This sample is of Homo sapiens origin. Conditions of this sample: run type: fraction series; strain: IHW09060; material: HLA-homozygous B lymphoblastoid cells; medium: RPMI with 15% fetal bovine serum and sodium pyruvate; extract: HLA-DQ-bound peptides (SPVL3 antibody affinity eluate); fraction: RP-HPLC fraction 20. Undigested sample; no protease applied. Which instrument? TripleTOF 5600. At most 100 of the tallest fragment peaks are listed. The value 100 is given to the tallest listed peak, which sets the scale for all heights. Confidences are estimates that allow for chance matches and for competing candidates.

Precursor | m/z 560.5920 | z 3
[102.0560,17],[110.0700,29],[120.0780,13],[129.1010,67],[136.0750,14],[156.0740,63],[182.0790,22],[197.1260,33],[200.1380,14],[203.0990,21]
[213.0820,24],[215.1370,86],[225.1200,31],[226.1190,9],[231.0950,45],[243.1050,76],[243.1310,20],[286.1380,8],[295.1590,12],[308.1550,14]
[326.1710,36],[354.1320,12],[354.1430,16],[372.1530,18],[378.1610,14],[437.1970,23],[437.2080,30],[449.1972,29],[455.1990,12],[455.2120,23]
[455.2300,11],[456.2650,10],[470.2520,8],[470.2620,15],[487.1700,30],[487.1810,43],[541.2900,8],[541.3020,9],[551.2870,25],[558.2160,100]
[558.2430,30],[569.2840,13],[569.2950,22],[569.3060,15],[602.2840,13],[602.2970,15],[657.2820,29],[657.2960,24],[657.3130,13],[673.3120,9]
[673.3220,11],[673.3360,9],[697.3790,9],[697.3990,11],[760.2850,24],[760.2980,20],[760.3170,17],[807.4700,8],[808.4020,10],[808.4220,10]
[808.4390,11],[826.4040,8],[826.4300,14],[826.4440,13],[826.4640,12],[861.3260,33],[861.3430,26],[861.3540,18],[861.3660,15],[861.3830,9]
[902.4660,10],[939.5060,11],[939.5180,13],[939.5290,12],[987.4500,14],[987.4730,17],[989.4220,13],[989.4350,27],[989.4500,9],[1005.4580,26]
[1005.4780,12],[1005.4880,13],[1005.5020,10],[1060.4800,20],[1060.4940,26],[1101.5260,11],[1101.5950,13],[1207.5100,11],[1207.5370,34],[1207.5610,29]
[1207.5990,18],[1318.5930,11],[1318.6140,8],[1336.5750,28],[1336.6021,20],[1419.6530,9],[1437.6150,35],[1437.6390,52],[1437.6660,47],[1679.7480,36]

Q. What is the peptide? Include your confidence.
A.
1. ELTEFAKTCVADESH - confident, 99%

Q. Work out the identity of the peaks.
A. {"a1": 102.0560, "imm(H)": 110.0700, "imm(F)": 120.0780, "y1": 156.0740, "internal AK": 200.1380, "internal TE-28": 203.0990, "a2": 215.1370, "b2-18": 225.1200, "b2-18 iso1": 226.1190, "internal TE": 231.0950, "y2": 243.1050, "b2": 243.1310, "internal VAD": 286.1380, "b3-18": 326.1710, "y3-18": 354.1430, "y3": 372.1530, "internal TEF": 378.1610, "internal TEFA": 449.1972, "b4-18": 455.2120, "y4": 487.1810, "y5": 558.2160, "b5-18": 602.2840, "y6": 657.2820, "b6-18": 673.3220, "y7": 760.2980, "y8": 861.3430, "b8-18": 902.4660, "y9": 989.4350, "b9-18": 1005.4780, "y10": 1060.4800, "y11": 1207.5370, "y12-18": 1318.5930, "y12": 1336.5750, "b13-18": 1419.6530, "y13": 1437.6390, "b13": 1437.6660, "parent": 1679.7480}

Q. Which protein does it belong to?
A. Albumin (ALB, P02769, Bos taurus), residues 69 to 83.

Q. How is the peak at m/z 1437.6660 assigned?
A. m/z 1437.6660 is labelled b13, which refers to the first 13 residues (ELTEFAKTCVADE), charge 1+.